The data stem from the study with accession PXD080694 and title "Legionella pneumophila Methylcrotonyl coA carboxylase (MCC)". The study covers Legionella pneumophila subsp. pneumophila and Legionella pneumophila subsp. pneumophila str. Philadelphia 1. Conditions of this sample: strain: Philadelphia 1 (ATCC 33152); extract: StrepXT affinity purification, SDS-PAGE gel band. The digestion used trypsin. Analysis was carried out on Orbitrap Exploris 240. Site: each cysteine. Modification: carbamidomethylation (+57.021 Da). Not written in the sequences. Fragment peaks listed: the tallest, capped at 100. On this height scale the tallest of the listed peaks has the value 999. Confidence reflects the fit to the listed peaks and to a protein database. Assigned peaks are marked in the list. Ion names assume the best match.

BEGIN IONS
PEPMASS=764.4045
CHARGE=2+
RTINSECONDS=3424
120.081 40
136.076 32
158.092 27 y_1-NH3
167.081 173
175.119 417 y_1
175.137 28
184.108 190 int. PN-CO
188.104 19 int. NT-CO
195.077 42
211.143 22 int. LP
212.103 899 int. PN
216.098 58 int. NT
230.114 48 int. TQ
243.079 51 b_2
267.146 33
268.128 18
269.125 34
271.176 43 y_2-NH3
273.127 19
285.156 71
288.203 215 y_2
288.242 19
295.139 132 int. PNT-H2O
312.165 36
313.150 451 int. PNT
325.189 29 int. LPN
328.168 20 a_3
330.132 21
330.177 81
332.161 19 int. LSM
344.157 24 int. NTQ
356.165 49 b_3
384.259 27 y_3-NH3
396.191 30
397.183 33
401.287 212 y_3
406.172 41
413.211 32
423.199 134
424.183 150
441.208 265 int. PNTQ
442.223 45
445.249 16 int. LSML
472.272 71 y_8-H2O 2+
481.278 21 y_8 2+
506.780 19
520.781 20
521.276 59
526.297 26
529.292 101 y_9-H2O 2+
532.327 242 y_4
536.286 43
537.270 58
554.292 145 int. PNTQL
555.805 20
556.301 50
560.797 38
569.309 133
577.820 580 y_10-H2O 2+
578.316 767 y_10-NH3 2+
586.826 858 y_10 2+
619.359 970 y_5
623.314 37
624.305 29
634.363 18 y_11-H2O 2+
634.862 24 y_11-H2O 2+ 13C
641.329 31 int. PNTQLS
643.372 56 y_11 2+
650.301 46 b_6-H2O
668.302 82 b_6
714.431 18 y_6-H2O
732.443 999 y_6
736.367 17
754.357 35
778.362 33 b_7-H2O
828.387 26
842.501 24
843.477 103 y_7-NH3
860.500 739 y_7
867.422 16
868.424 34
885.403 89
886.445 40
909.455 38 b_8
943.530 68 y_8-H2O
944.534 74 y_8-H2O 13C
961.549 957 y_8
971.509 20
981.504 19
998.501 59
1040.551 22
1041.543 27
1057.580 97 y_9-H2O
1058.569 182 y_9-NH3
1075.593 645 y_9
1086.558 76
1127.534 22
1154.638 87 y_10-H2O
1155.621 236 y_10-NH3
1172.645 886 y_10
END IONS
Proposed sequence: [Gln->pyro-Glu]-QMLPNTQLSMLLR
Certainty: 0.99
Monoisotopic mass: 1526.7949 Da
Mass error: -0.3 ppm
Bonds covered: 11 of 12
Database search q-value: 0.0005
From protein: Oxaloacetate decarboxylase alpha subunit (lpg0466, Q5ZYA6)
Measured neutral mass: 1526.794 Da